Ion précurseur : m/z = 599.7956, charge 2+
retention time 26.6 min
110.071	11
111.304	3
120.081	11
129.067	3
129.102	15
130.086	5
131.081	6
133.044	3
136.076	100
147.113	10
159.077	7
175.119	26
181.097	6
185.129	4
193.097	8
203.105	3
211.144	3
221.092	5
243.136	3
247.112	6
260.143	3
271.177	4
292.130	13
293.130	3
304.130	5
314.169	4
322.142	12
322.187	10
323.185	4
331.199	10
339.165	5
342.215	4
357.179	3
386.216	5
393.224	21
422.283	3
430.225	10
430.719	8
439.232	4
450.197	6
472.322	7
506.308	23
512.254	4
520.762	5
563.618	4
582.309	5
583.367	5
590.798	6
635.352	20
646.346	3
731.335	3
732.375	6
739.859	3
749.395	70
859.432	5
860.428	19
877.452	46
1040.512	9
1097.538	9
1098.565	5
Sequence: TGYQNELAFR (confident)
Modified residues: none | Formula: C53H79N15O17 | Intensity explained: 78% | Backbone bonds with an ion: 9 of 9 | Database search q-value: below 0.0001 | Precursor neutral mass: 1197.577 Da
Assigned peaks:
120.081 F immonium
131.081 a2
136.076 Y immonium
159.077 b2
175.119 y1
185.129 int. LA
193.097 int. GY-CO
221.092 int. GY
243.136 int. EL
292.130 int. YQ
304.130 b3-H2O
314.169 int. ELA
322.142 b3
322.187 y2
339.165 int. NEL-H2O
357.179 int. NEL
393.224 y3
430.225 y7-H2O^2
430.719 y7-NH3^2
439.232 y7^2
450.197 b4
506.308 y4
512.254 y8-NH3^2
520.762 y8^2
590.798 precursor-H2O^2
635.352 y5
732.375 y6-NH3
749.395 y6
859.432 y7-H2O
860.428 y7-NH3
877.452 y7
1040.512 y8
1097.538 y9

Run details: The sample derives from Scophthalmus maximus. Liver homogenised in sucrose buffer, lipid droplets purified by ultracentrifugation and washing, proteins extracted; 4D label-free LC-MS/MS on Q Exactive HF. Sample conditions: material: liver lipid droplets; time: 48 hours post-injection; treatment: PBS injection (control). Proteolysis was carried out with trypsin. Tandem mass spectra were obtained on Q Exactive HF by means of HCD fragmentation.